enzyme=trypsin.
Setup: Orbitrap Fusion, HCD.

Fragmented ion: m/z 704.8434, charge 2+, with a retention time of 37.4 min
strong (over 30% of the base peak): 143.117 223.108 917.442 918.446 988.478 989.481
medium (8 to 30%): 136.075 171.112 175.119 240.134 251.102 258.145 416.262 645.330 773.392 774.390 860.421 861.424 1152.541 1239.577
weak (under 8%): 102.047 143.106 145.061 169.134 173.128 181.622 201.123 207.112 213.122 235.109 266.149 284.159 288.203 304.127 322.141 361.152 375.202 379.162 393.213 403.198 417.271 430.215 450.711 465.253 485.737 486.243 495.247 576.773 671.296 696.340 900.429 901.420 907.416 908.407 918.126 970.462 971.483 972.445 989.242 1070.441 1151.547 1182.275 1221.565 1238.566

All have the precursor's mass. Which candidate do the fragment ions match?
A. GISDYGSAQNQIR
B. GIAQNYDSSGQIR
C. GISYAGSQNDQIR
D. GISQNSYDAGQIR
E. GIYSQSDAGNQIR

Answer: C (GISYAGSQNDQIR).

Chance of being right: 99%
Identified fragments: y1 = 175.119 | y2 = 288.203 | y3 = 416.262 | y5 = 645.330 | y6 = 773.392 | y7 = 860.421 | y8 = 917.442 | y9 = 988.478 | y10 = 1151.547 | y11 = 1238.566 | b2 = 171.112 | b3 = 258.145 | y8-NH3^2+ = 450.711 | y9-H2O = 970.462 | y9-H2O^2+ = 485.737 | b3-H2O = 240.134 | b4-H2O = 403.198 | a2 = 143.117 | internal-GS = 145.061 | internal-IS-CO = 173.128 | internal-IS = 201.123 | internal-YA-CO = 207.112 | internal-SY-CO = 223.108 | internal-YA = 235.109 | internal-SY = 251.102 | internal-SYA-H2O = 304.127 | internal-SYA = 322.141 | internal-SYAG = 379.162 | Imm-Y = 136.075